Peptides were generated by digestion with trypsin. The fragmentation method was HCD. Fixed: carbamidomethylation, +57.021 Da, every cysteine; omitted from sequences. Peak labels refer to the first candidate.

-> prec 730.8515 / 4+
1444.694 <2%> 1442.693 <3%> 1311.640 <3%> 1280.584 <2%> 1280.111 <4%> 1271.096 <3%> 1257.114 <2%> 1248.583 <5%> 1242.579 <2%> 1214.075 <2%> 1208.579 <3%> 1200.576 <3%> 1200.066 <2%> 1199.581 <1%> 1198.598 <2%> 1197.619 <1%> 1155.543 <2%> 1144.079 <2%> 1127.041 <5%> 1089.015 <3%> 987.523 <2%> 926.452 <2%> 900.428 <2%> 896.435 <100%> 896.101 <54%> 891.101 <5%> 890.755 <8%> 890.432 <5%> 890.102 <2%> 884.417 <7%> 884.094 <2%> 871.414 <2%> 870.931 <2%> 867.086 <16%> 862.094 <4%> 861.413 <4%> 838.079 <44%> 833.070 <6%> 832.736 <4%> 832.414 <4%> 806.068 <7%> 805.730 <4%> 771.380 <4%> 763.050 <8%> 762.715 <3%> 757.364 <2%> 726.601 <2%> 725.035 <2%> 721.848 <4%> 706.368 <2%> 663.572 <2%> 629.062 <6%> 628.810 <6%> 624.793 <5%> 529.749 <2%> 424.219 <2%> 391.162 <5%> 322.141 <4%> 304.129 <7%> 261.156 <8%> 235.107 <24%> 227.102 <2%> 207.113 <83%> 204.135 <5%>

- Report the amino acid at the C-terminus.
  It is lysine (K).

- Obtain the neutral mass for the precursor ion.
  2919.377 Da, i.e. (m/z − 1.00728) × 4.

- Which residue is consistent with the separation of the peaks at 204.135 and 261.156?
  A difference of 57.021 is observed; it matches glycine (G), residue mass 57.021.

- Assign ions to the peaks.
  204.135,y(2)+
261.156,y(3)+
424.219,y(4)+
926.452,y(8)+
1197.619,y(11)+
1311.640,y(12)+
1442.693,y(13)+
721.848,y(13)++
771.380,y(14)++
870.931,y(16)++
762.715,y(20)+++
805.730,y(21)+++
838.079,y(22)+++
867.086,y(23)+++
896.101,y(24)+++
235.107,b(2)+
322.141,b(3)+
833.070,b(22)+++
1199.581,y(21)-NH3++
304.129,b(3)-H2O+
391.162,b(4)-H2O+
207.113,a(2)+
726.601,parent-NH3++++
227.102,PE internal
763.050,y(20)+++ M+1
806.068,y(21)+++ M+1
896.435,y(24)+++ M+1

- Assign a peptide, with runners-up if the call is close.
  SFSSPENFQRQAVMNSALRQMSYGGK, 0.99

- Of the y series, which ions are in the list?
  y2, y3, y4, y8, y11, y12, y13, y14, y16, y20, y21, y22, y23 and y24.

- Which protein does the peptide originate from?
  RNA-binding protein 7 (RBM7, Q9Y580), residues 134 to 159.